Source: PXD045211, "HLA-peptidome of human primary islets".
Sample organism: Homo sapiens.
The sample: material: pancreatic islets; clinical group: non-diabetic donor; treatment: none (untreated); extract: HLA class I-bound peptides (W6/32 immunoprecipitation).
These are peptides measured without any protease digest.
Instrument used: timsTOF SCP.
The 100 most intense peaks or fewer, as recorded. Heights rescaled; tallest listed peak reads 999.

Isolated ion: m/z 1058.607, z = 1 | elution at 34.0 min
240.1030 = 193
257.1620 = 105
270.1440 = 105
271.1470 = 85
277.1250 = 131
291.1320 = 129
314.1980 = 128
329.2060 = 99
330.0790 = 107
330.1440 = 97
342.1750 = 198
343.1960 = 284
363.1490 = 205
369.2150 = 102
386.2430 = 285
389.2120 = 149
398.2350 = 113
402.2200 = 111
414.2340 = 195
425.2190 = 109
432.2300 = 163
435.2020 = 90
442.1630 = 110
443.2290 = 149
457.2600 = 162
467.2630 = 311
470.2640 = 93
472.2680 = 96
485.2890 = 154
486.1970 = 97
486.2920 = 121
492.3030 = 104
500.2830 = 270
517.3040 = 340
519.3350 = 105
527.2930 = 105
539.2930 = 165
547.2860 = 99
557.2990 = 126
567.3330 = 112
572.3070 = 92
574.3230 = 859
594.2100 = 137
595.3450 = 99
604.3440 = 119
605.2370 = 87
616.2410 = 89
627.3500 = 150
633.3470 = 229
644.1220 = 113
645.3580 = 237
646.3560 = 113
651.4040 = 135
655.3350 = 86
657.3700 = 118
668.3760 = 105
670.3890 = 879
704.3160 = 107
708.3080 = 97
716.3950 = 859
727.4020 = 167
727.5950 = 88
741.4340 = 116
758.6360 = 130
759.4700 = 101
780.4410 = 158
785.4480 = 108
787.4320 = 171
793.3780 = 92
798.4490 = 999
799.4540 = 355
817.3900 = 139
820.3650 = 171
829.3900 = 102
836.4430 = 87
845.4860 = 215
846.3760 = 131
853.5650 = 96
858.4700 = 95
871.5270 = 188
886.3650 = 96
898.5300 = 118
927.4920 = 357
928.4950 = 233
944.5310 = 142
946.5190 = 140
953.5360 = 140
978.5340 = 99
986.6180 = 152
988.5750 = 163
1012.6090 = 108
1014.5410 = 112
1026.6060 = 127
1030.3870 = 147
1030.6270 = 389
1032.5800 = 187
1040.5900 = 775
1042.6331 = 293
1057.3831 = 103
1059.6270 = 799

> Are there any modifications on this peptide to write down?
No, none to report.

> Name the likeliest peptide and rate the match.
SLAAAAGKQEL, 99%

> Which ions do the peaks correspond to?
y4	517.30
y5	574.32
y6	645.36
y7	716.40
y8	787.43
y9	858.47
b4	343.20
b5	414.23
b8	670.39
b9	798.45
b10	927.49
y5-NH3	557.30
y6-H2O	627.35
y10-H2O	953.54
b6-H2O	467.26
b9-H2O	780.44
a5	386.24
int KQ	257.16
int GKQE	443.23
y6+i	646.36
b9+i	799.45
b10+i	928.50

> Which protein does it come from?
Somatostatin (SST, P61278), residues 38 to 48.

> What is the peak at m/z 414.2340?
The signal at m/z 414.2340 corresponds to b5, namely the first 5 residues (SLAAA), charge 1+.